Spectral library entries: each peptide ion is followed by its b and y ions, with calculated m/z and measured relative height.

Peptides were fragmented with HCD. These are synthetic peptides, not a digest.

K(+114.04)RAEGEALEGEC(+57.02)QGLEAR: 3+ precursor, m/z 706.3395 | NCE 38
175.12 65 y1
246.16 42 y2
375.20 21 y3
393.20 22 b6^2+
428.72 13 b7^2+
545.30 81 y5
599.33 22 b4
656.35 32 b5
673.36 45 y6
785.39 94 b6
833.39 83 y7
856.43 100 b7
962.44 29 y8
969.51 35 b8
1019.46 92 y9
1098.55 26 b9
1148.50 57 y10

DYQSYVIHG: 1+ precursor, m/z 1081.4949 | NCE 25
213.10 61 y2
279.10 2 b2
326.18 60 y3
407.16 14 b3
425.25 30 y4
494.19 16 b4
588.31 12 y5
657.25 34 b5
675.35 17 y6
756.32 100 b6
803.40 7 y7
869.40 44 b7
966.47 24 y8
1006.46 87 b8

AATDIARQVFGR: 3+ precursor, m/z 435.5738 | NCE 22
143.08 11 b2
244.13 2 b3
379.21 4 y3
381.72 2 y6^2+
417.24 11 y7^2+
473.78 16 y8^2+
531.30 24 y9^2+
581.82 100 y10^2+
617.34 17 y11^2+

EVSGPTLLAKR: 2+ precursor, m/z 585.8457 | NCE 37
175.12 63 y1
229.12 15 b2
303.21 6 y2
374.25 24 y3
399.76 23 y7^2+
428.27 17 y8^2+
471.79 14 y9^2+
487.34 38 y4
600.42 27 y5
684.36 3 b7
701.47 26 y6
798.52 38 y7
855.54 33 y8
942.57 100 y9

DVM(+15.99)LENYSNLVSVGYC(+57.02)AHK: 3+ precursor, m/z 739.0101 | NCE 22
147.11 4 y1
215.10 13 b2
362.14 42 b3
461.22 4 y8^2+
475.22 13 b4
510.75 2 y9^2+
604.26 10 b5
624.31 15 y11^2+
667.83 12 y12^2+
735.32 12 y6
749.36 17 y13^2+
806.38 56 y14^2+
834.39 6 y7
870.90 69 y15^2+
921.42 21 y8
927.45 100 y16^2+
1000.96 54 y17^2+
1020.49 8 y9

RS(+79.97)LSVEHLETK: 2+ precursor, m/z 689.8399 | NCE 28
147.11 32 y1
248.16 83 y2
324.11 20 b2
377.20 45 y3
445.20 49 b7^2+
490.29 49 y4
501.74 33 b8^2+
566.26 100 b9^2+
616.79 32 b10^2+
627.35 35 y5
752.33 46 b6
756.39 20 y6
889.39 28 b7
942.49 21 y8
1002.48 15 b8
1055.57 25 y9
1131.52 28 b9

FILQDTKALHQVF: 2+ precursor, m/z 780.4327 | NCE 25
166.09 8 y1
261.16 46 b2
265.15 5 y2
374.24 14 b3
393.21 10 y3
502.30 8 b4
530.27 20 y4
584.33 14 b10^2+
593.81 10 y10^2+
617.33 6 b5
643.36 5 y5
648.36 98 b11^2+
650.36 53 y11^2+
697.89 100 b12^2+
706.90 7 y12^2+
714.39 6 y6
842.49 5 y7
846.47 4 b7
917.51 6 b8
943.54 11 y8
1030.59 16 b9
1058.56 15 y9
1167.65 22 b10
1186.62 16 y10
1299.71 15 y11